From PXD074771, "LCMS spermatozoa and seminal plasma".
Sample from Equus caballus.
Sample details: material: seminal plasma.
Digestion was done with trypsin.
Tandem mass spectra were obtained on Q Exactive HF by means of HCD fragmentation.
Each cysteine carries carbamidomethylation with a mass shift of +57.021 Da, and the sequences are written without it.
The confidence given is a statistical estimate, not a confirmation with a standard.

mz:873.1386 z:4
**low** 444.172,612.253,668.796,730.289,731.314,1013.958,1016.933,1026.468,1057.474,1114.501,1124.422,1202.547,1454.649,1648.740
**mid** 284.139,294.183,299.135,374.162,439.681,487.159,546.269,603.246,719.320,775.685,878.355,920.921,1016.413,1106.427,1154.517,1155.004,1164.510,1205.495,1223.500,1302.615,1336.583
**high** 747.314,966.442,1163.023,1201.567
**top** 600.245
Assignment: [Delta:H(2)C(2)]-CGENLFMSSIPNSWSDAIQNWHDEVHDFK, toss-up, 40%
Fragment matches:
294.18 → y2
546.27 → y4
1026.47 → y8
1454.65 → y11
920.92 → y15++
1013.96 → y16++
1057.47 → y17++
1114.50 → y18++
1163.02 → y19++
775.69 → y19+++
487.16 → b4
600.25 → b5
747.31 → b6
878.36 → b7
719.32 → y11-NH3++
1154.52 → y19-NH3++
730.29 → b6-NH3
299.14 → int PNS